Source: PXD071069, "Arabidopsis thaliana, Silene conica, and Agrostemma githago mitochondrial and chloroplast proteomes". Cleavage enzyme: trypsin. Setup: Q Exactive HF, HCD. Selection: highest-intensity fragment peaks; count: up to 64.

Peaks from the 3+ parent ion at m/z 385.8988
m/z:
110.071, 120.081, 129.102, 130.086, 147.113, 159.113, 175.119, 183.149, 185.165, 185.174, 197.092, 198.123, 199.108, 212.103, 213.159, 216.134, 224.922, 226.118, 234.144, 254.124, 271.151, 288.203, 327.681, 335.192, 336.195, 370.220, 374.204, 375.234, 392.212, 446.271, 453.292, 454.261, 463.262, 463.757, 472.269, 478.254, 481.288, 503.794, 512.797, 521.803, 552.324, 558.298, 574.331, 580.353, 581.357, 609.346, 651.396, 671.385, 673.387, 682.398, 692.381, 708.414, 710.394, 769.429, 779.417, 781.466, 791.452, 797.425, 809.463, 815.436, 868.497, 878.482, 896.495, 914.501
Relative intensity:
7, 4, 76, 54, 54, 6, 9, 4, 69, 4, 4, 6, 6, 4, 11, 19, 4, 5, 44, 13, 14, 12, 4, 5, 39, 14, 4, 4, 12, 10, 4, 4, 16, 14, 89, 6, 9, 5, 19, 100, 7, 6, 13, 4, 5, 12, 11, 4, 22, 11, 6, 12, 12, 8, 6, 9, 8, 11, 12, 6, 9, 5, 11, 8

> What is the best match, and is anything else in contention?
IVNRPLAGTSK, 0.99

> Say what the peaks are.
{"147.113": "y1 +K", "234.144": "y2 +S", "335.192": "y3 +T", "392.212": "y4 +G", "673.387": "y7 +PLA", "472.269": "y9++ +NR", "521.803": "y10++ +V", "213.159": "b2 +IV", "580.353": "b5 +NRP", "129.102": "y1-H2O", "130.086": "y1-NH3", "216.134": "y2-H2O", "374.204": "y4-H2O", "463.262": "y9-H2O++", "463.757": "y9-NH3++", "512.797": "y10-H2O++", "185.165": "a2", "271.151": "int(NR)", "370.220": "int(VNR)", "481.288": "int(NRPL)"}
Probably mixed in: VPQALSR (2+), giving y1 175.119, y3 375.234, y4 446.271, y5 574.331, y6 671.385